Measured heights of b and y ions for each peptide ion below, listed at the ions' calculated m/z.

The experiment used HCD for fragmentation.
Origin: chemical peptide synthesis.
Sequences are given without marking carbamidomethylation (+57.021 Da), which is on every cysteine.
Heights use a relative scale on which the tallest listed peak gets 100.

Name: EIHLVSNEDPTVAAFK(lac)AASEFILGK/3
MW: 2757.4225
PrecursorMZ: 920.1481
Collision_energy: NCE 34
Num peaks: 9
147.113 50 y1
204.134 100 y2
317.218 62 y3
430.302 45 y4
592.345 53 b5
793.445 49 y7
864.483 68 y8
935.520 59 y9
1037.490 77 b9

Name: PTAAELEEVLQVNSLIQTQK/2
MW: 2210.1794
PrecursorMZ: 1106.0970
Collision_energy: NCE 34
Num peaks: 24
147.113 20 y1
199.108 37 b2
270.145 65 b3
275.171 21 y2
341.182 57 b4
376.219 49 y3
470.225 100 b5
504.278 65 y4
583.309 40 b6
617.362 44 y5
712.351 35 b7
730.446 21 y6
817.478 19 y7
841.394 60 b8
931.521 46 y8
940.462 41 b9
1030.589 42 y9
1053.546 14 b10
1158.648 46 y10
1181.605 14 b11
1271.732 54 y11
1370.800 20 y12
1499.843 17 y13
1628.885 13 y14

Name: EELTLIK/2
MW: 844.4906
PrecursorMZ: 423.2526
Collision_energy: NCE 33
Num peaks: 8
147.113 75 y1
259.092 23 b2
260.197 100 y2
372.177 8 b3
373.281 20 y3
473.224 12 b4
474.329 23 y4
586.308 4 b5

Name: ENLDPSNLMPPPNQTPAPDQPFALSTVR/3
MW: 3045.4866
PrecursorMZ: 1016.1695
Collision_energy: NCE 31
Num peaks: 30
175.119 10 y1
244.093 2 b2
274.187 1 y2
357.177 2 b3
462.267 3 y4
472.204 2 b4
575.351 1 y5
615.828 7 y11^2+
646.388 3 y6
651.346 5 y12^2+
699.872 6 y13^2+
750.396 2 y14^2+
770.332 2 b7
793.457 1 y7
883.416 4 b8
890.509 7 y8
919.973 3 y17^2+
968.500 14 y18^2+
1014.456 15 b9
1017.026 100 y19^2+
1111.509 2 b10
1133.595 1 y10
1208.562 1 b11
1230.648 11 y11
1301.685 1 y12
1305.614 1 b12
1398.738 17 y13
1547.716 1 b14
1648.764 1 b15
1838.940 1 y17

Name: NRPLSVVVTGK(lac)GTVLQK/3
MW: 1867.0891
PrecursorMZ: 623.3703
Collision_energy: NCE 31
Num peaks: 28
147.113 100 y1
244.166 13 y4^2+
271.151 26 b2
275.171 11 y2
284.664 3 b5^2+
334.198 31 b6^2+
383.732 29 b7^2+
388.255 41 y3
423.258 29 y7^2+
451.769 8 y8^2+
483.790 4 b9^2+
487.324 18 y4
502.293 5 y9^2+
551.827 2 y10^2+
568.320 20 b5
612.359 8 b11^2+
645.393 87 y6
667.389 66 b6
691.394 9 b13^2+
766.457 98 b7
845.509 32 y7
865.525 33 b8
902.531 54 y8
1003.578 57 y9
1023.595 6 b10
1102.647 14 y10
1223.711 1 b11
1381.780 1 b13

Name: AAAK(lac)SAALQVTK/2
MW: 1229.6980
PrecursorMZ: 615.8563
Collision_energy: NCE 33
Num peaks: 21
143.081 25 b2
147.113 13 y1
214.119 10 b3
248.160 15 y2
347.229 17 y3
414.235 7 b4
475.287 12 y4
501.267 3 b5
509.301 8 y9^2+
544.819 2 y10^2+
572.304 2 b6
588.372 11 y5
643.341 2 b7
659.409 19 y6
730.446 29 y7
756.425 1 b8
817.478 100 y8
983.552 1 b10
1017.594 18 y9
1088.631 13 y10
1159.668 1 y11

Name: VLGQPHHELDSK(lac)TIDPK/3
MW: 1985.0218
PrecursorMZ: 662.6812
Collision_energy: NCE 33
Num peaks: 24
147.113 11 y1
180.100 1 y3^2+
213.160 18 b2
244.166 100 y2
270.181 2 b3
359.193 5 y3
398.240 2 b4
573.324 3 y5
632.352 1 b6
677.846 3 y11^2+
707.360 1 b12^2+
746.376 2 y12^2+
769.410 1 b7
794.902 14 y13^2+
860.472 4 y7
887.442 15 y15^2+
943.984 8 y16^2+
975.499 3 y8
1011.537 1 b9
1088.583 4 y9
1126.564 2 b10
1213.596 4 b11
1217.626 4 y10
1354.685 7 y11

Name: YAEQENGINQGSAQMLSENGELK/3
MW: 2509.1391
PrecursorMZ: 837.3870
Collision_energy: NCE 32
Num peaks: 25
147.113 68 y1
235.108 33 b2
260.197 35 y2
364.150 15 b3
389.239 6 y3
446.261 18 y4
492.209 17 b4
560.304 25 y5
621.251 13 b5
689.346 8 y6
735.294 25 b6
746.359 6 y14^2+
776.378 64 y7
792.316 8 b7
803.380 10 y15^2+
889.463 100 y8
905.400 20 b8
1019.443 10 b9
1020.503 45 y9
1147.501 6 b10
1219.599 4 y11
1291.555 3 b12
1306.631 1 y12
1362.592 3 b13
1363.652 5 y13

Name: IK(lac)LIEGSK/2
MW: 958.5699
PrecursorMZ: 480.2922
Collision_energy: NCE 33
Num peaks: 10
147.113 59 y1
234.145 9 y2
291.166 42 y3
314.207 53 b2
420.209 42 y4
423.750 13 y7^2+
427.292 25 b3
533.293 44 y5
646.377 100 y6
846.493 66 y7

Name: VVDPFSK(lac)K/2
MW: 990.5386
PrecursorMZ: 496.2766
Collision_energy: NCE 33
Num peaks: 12
147.113 9 y1
199.144 30 b2
314.171 14 b3
339.695 22 y5^2+
347.229 14 y2
397.208 3 y6^2+
434.261 33 y3
581.329 19 y4
678.382 100 y5
793.409 49 y6
845.440 7 b7
892.477 8 y7

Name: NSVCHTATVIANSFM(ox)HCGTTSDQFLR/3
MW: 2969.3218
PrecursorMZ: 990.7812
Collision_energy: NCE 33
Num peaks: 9
175.119 52 y1
202.082 49 b2
288.203 16 y2
301.151 45 b3
563.330 82 y4
765.389 19 y6
866.437 23 y7
967.484 18 y8
1024.506 100 y9

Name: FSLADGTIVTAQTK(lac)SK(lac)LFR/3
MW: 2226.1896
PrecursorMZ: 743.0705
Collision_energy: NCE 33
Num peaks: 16
175.119 100 y1
235.108 18 b2
322.187 28 y2
348.192 8 b3
435.271 19 y3
635.388 12 y4
662.367 22 y10^2+
711.901 17 y11^2+
722.420 45 y5
805.409 8 b8
904.477 7 b9
922.536 34 y6
1023.583 51 y7
1151.642 28 y8
1222.679 26 y9
1323.727 19 y10

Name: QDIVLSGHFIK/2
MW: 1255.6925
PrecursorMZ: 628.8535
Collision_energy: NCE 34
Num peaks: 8
147.113 100 y1
244.093 15 b2
260.197 11 y2
357.177 6 b3
456.245 22 b4
544.324 6 y4
569.329 17 b5
713.383 7 b7